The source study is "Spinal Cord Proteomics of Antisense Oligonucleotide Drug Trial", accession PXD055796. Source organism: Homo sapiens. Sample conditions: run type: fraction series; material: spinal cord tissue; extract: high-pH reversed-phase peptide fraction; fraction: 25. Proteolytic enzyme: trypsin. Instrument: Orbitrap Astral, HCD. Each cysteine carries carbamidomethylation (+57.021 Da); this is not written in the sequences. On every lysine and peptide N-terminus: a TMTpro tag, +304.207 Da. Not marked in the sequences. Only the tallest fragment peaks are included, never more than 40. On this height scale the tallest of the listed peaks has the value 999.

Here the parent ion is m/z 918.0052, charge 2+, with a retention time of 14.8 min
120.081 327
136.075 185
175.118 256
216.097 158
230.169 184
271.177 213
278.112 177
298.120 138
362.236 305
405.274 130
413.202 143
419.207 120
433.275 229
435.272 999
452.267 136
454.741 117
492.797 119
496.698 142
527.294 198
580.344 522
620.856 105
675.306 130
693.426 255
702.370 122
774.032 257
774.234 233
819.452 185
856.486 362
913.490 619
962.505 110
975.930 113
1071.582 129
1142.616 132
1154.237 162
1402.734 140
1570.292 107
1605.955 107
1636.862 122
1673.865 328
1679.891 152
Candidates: {"GAFIYNTLTDFIR": "confident"}
Calculated monoisotopic mass: 1833.9950 Da
Mass error: +0.5 ppm
Share of listed intensity explained: 52%
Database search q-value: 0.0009
Residues whose order the peaks leave open: N6-T7, L8-D10, F11-I12
Ion assignments: 435.27 [y3]; 580.34 [b3]; 856.49 [b5]; 120.08 [imm(F)]; 362.24 [b1]; 175.12 [y1]; 693.43 [b4]; 433.28 [b2]; 271.18 [y2-NH3]; 136.08 [imm(Y)]; 278.11 [int(YN)]; 216.10 [int(NT)]; 1402.73 [y11]; 405.27 [a2]; 1071.58 [b7]; 962.51 [y8-NH3]